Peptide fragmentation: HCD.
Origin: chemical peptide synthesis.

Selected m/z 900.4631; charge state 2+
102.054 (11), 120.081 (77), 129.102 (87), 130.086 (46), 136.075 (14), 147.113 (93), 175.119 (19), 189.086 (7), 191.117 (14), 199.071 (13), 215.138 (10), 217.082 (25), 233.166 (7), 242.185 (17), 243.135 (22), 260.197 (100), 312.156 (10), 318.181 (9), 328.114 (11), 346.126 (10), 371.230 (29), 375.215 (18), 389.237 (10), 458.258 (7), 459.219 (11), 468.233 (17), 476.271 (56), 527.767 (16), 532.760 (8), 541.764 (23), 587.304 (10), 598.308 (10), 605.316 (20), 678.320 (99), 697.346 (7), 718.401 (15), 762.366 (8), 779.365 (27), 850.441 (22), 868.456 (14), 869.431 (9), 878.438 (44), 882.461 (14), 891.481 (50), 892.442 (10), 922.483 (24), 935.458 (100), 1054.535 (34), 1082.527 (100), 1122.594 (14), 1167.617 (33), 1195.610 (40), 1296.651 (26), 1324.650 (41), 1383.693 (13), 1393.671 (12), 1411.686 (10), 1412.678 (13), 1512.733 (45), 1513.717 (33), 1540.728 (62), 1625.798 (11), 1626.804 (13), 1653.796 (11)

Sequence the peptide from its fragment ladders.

The precursor, m/z 900.4631 with charge state 2+, has neutral mass 1798.912 Da.

We read the y series from the C-terminus, starting from water plus a proton (19.018):
y1 147.113: +128.095 = K
y2 260.197: +113.084 = L/I
y3 389.237: +129.040 = E
y4 476.271: +87.034 = S
y5 605.316: +129.045 = E
y6 718.401: +113.085 = L/I
y8 922.483: +204.082 = a gap that could be F + G
y10 1122.594: +200.111 = a gap that could be L/I + S, or T + V
Step from the last y ion to MH+: 677.32 = a gap (residues unknown)

Here is the b series, read from the N-terminus and starting from a proton (1.007):
b(n) 375.215: +374.208 = a gap (residues unknown)
b(n) 678.320: +303.105 = a gap (residues unknown)
b(n) 779.365: +101.045 = T
b(n) 878.438: +99.073 = V
b(n) 935.458: +57.020 = G
b(n) 1082.527: +147.069 = F
b(n) 1195.610: +113.083 = L/I
b(n) 1324.650: +129.040 = E
b(n) 1411.686: +87.036 = S
b(n) 1540.728: +129.042 = E
b(n) 1653.796: +113.068 = L/I
From: last b ion; to: whole peptide (MH+ - H2O); difference: 128.11 = K

Reading, N- to C-terminus: <374.208><303.105>TVGFLESELK (unresolved stretches are given as masses). Mass does not tell L from I, so L stands for either.

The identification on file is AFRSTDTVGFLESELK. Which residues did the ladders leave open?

374.208: AFR, 374.207 by calculation
303.105: STD, 303.107 by calculation
Total: 1798.910 Da calculated, 1798.912 Da from the precursor.

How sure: high
Interpreted peaks:
102.05,E immonium
120.08,F immonium
129.10,y1-H2O
130.09,y1-NH3
147.11,y1
189.09,int. ST
191.12,a2
199.07,int. TD-H2O
215.14,int. LE-CO
217.08,int. TD
242.19,y2-H2O
243.14,int. LE
260.20,y2
318.18,int. GFL
328.11,int. ESE-H2O
346.13,int. ESE
371.23,y3-H2O
375.22,b3
389.24,y3
458.26,y4-H2O
468.23,b9^2
476.27,y4
532.76,b10-H2O^2
541.76,b10^2
587.30,y5-H2O
598.31,b11^2
605.32,y5
678.32,b6
697.35,b13-H2O^2
718.40,y6
779.37,b7
850.44,a8
878.44,b8
922.48,y8
935.46,b9
1054.54,a10
1082.53,b10
1122.59,y10
1167.62,a11
1195.61,b11
1296.65,a12
1324.65,b12
1383.69,a13
1393.67,b13-H2O
1411.69,b13
1412.68,b13 iso1
1512.73,a14
1540.73,b14
1653.80,b15